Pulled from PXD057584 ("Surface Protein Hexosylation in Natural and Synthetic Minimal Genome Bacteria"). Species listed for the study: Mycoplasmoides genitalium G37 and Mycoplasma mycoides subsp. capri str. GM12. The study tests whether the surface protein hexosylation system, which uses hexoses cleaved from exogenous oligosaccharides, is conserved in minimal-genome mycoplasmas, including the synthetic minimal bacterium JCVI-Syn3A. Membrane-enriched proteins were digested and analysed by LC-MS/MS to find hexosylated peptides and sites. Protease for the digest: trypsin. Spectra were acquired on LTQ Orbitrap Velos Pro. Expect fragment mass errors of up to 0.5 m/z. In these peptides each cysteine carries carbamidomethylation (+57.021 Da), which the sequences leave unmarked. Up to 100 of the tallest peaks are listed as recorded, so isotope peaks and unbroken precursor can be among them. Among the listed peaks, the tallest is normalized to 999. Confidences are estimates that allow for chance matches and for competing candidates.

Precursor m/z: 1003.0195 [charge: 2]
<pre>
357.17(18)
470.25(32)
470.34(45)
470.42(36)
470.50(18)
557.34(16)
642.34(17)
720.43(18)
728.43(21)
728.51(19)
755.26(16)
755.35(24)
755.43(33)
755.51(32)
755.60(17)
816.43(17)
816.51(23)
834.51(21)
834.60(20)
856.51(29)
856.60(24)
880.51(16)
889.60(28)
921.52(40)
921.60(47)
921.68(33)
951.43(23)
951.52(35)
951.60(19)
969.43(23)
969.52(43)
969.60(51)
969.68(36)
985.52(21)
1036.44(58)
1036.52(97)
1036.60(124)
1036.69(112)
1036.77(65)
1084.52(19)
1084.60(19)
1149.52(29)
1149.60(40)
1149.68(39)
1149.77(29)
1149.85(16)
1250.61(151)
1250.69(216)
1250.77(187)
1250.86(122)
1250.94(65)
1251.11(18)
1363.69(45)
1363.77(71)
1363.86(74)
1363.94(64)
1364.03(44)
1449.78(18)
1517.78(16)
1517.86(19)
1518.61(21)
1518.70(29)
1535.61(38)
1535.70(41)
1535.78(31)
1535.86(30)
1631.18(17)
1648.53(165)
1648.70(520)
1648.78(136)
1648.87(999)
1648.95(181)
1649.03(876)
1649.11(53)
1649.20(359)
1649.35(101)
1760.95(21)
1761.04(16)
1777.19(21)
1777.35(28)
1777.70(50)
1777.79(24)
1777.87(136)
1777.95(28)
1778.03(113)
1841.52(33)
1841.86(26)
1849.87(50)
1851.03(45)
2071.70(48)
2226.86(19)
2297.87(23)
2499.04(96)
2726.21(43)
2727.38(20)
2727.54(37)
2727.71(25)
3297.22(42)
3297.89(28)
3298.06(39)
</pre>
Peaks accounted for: 470.34 -> y4, 720.43 -> y6, 834.51 -> y7, 921.60 -> y8, 1036.60 -> y9, 1149.60 -> y10, 1250.69 -> y11, 1363.86 -> y12, 1648.87 -> y15, 1777.87 -> y16, 889.60 -> y16^2, 642.34 -> b6, 755.43 -> b7, 856.51 -> b8, 969.60 -> b9, 1084.60 -> b10, 1535.70 -> b14, 816.51 -> y7-H2O, 1760.95 -> y16-NH3, 951.52 -> b9-H2O, 1517.86 -> b14-H2O, 1518.70 -> b14-NH3, 1841.86 -> b17-NH3
Best candidate: NIEPGMITIDSNYSPIIK
Estimated confidence: 99%
Elemental formula: C89H145N21O29S
Intensity explained: 29%
Backbone bonds with an ion: 10 of 17
From protein: DNA-directed RNA polymerase subunit alpha (rpoA, Q6MSP9)
Measured neutral mass: 2004.024 Da
Order taken from the database: N1-I2, P4-M6, Y13-S14, P15-K18